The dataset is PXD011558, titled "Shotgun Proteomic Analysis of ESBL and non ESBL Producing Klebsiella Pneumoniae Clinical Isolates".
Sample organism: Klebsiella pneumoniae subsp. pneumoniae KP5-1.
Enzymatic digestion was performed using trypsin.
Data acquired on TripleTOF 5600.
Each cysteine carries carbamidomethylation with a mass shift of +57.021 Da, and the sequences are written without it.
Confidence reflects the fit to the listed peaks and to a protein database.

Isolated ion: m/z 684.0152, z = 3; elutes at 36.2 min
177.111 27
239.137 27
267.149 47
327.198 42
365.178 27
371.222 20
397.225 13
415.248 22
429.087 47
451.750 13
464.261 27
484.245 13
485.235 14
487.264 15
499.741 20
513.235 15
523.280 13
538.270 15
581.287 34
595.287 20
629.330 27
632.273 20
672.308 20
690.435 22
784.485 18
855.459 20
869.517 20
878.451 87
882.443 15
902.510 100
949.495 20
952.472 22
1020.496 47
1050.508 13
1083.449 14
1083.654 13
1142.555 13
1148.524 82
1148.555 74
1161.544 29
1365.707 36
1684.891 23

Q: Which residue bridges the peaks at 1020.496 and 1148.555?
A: The difference is 128.059, which corresponds to glutamine (Q), residue mass 128.059.

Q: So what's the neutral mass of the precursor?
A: Subtract 1.00728 from the m/z and multiply the result by 3: 2049.024 Da.

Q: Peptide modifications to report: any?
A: None.

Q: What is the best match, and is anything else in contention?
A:
- FFAFEHAGIQPDIIVMSK | 0.99

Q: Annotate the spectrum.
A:
365.18: y3 +MSK
464.26: y4 +V
690.44: y6 +II
902.51: y8 +PD
451.75: y8++
1684.89: y15
878.45: y16++ +A
513.24: b4
1020.50: b9
1148.56: b10 +Q
952.47: b17++
672.31: b12-NH3++
267.15: a2

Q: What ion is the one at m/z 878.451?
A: The peak at m/z 878.451 comes from y16++, that is, the last 16 residues (AFEHAGIQPDIIVMSK), charge 2+.

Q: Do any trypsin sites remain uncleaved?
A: Zero missed sites.